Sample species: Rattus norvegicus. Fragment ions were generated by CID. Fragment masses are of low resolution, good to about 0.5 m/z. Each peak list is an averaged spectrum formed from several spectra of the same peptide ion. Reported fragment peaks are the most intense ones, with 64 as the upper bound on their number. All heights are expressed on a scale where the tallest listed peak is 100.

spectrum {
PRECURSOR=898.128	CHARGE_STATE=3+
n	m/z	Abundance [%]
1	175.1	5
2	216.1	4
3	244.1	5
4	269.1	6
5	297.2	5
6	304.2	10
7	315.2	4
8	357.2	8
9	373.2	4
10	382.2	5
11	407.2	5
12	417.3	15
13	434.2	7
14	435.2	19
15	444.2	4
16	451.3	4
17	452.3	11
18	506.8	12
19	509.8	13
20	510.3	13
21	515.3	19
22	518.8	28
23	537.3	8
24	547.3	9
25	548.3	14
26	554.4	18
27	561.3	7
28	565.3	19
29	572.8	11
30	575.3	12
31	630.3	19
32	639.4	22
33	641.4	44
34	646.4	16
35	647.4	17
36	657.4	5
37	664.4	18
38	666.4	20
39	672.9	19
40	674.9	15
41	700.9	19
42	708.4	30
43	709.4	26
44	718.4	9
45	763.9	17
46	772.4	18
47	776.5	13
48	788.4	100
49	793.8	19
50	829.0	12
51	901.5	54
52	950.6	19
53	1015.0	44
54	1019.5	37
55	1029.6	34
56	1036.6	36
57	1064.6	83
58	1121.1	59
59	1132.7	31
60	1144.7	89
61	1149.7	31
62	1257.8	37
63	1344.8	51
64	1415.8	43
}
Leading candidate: QSVHLVENEIQASIDQIFSHLER 0.99
Elemental formula: C117H186N34O39; Matched intensity: 88%; Species: Rattus norvegicus
Fragment annotation: y6 788.4 | y9 1144.7 | y18(2+) 1064.6 | y19(2+) 1121.1 | y7 901.5 | y11 1344.8 | y5 641.4 | y17(2+) 1015.0 | y12 1415.8 | b9-NH3 1019.5 | y10 1257.8 | b9 1036.6 | y8 1029.6 | b10 1149.7 | b10-NH3 1132.7 | y12(2+) 708.4 | b9(2+) 518.8 | b11(2+) 639.4 | y20(3+) 793.8 | y8(2+) or y13(3+) 515.3 | b11-H2O(2+) 630.3 | y11(2+) 672.9 | y16(2+) 950.6 | b5 565.3 | b4-NH3 435.2 | b6 664.4 | y13(2+) 772.4 | y4 554.4 | b6-NH3 647.4 | b6-H2O 646.4 | y3 417.3 | b12(2+) 674.9 | b5-NH3 548.3 | b7-NH3 776.5 | y14(2+) 829.0 | b10(2+) 575.3 | y9(2+) 572.8 | b4 452.3 | y2 304.2 | b5-H2O 547.3 | b13(2+) 718.4 | y4-NH3 537.3 | b4-H2O 434.2 | b3-H2O 297.2 | y1 175.1 | b2 216.1 | y7(2+) 451.3 | b3 315.2